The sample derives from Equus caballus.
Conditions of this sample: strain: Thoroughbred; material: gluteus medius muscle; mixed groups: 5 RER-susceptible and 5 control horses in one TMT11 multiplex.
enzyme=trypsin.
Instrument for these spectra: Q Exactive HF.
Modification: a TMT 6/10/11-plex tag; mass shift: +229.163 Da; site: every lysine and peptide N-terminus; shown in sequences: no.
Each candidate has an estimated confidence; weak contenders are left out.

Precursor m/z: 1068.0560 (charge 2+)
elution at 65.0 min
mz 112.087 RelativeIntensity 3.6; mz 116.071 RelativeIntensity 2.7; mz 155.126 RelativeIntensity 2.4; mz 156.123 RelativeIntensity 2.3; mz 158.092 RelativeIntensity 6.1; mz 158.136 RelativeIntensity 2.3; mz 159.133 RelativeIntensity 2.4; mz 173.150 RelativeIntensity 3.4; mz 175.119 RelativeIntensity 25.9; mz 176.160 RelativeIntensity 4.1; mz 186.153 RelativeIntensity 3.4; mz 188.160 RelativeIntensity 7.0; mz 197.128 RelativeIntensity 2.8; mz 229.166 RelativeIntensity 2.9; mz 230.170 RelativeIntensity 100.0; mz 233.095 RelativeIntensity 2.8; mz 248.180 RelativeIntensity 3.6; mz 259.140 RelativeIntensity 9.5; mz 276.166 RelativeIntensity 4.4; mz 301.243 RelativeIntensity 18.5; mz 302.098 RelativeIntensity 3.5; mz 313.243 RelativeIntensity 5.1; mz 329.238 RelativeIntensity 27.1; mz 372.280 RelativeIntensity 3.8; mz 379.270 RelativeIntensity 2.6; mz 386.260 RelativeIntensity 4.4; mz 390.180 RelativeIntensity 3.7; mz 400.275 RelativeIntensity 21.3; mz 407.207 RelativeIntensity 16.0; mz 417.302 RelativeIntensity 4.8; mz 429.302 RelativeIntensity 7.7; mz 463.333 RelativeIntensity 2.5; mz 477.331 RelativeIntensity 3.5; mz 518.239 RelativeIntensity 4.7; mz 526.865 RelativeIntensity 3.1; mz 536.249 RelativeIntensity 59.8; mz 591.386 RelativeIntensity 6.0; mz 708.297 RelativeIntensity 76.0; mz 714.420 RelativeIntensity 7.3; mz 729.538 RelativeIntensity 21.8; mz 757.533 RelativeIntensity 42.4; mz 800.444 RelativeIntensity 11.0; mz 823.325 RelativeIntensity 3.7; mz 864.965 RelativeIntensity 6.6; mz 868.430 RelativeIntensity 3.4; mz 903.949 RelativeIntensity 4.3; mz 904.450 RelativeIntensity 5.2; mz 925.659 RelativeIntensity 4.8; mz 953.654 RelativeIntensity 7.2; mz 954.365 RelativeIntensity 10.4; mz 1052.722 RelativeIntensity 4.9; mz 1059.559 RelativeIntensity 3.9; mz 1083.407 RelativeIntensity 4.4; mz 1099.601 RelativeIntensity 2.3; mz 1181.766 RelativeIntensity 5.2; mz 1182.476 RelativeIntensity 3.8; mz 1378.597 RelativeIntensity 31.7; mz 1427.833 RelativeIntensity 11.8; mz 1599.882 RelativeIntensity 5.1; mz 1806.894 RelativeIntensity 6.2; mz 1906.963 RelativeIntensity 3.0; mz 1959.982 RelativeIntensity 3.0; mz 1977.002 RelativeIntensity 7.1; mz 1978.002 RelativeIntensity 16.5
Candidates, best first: {"VAKPVVEMDGDEMTR": "99%"}
Modified residues: only the fixed ones; Molecular formula: C85[13C]8H157N21[15N]2O29S2; Theoretical neutral mass: 2134.1168 Da; Error: -9.1 ppm; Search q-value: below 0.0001; From protein: Isocitrate dehydrogenase [NADP] (IDH2, A0A5F5PUT8); Taxon: Equus caballus; Order not fixed by the main ion series: P4-V5, G10-D11
Peak labels:
ion	m/z
imm(R-NH3)	112.087
y1-NH3	158.092
y1	175.119
int(PV)	197.128
intact tag	230.170
int(MT)	233.095
y2-NH3	259.140
y2	276.166
a1	301.243
int(GDE)	302.098
b1	329.238
a2	372.280
y3-NH3	390.180
b2	400.275
y3	407.207
int(AK)	429.302
y4-H2O	518.239
y4	536.249
b7²⁺	591.386
y6	708.297
b9²⁺	714.420
a3	729.538
b3	757.533
b11²⁺	800.444
y7	823.325
b12²⁺	864.965
y13²⁺	868.430
y14²⁺	903.949
y14²⁺ 13C	904.450
a5	925.659
b5	953.654
y8	954.365
b6	1052.722
prec-NH3²⁺	1059.559
y9	1083.407
b7	1181.766
y10	1182.476
y12	1378.597
b9	1427.833
b11	1599.882
y14	1806.894